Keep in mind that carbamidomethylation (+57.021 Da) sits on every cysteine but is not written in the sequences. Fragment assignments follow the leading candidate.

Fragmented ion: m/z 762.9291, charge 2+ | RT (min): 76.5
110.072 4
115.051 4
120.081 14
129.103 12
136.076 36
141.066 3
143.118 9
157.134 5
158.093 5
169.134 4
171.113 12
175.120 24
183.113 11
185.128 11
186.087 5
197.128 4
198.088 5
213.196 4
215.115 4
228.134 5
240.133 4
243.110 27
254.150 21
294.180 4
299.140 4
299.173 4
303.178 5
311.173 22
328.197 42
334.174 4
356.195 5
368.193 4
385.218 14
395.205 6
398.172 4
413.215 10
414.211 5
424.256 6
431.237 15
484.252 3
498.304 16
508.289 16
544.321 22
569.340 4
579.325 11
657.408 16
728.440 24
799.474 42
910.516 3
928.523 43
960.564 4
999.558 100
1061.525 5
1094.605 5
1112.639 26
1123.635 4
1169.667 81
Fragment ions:
175.12 → y1
303.18 → y2
431.24 → y3
544.32 → y4
657.41 → y5
728.44 → y6
799.47 → y7
928.52 → y8
999.56 → y9
1112.64 → y10
1169.67 → y11
115.05 → b2
186.09 → b3
243.11 → b4
356.20 → b5
413.22 → b6
414.21 → y3-NH3
910.52 → y8-H2O
395.21 → b6-H2O
508.29 → b7-H2O
579.33 → b8-H2O
158.09 → a3
215.12 → a4
328.20 → a5
385.22 → a6
143.12 → int. GL-CO
157.13 → int. LA-CO
171.11 → int. GL
185.13 → int. LA
228.13 → int. GLG
299.17 → int. GAGL
Sequences that fit:
- GGAGLGLAEAAILQQR	high
Error: +1.1 ppm; Matched intensity: 74%; Cleavages seen: 14 of 15; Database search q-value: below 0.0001; Precursor neutral mass: 1523.844 Da

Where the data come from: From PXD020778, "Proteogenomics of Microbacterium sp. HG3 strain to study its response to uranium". The material is from Microbacterium sp. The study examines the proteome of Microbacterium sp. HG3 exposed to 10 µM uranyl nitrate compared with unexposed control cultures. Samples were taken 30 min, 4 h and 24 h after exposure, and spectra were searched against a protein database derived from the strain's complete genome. Proteins were proteolysed with trypsin. Mass spectrometer: Q Exactive HF.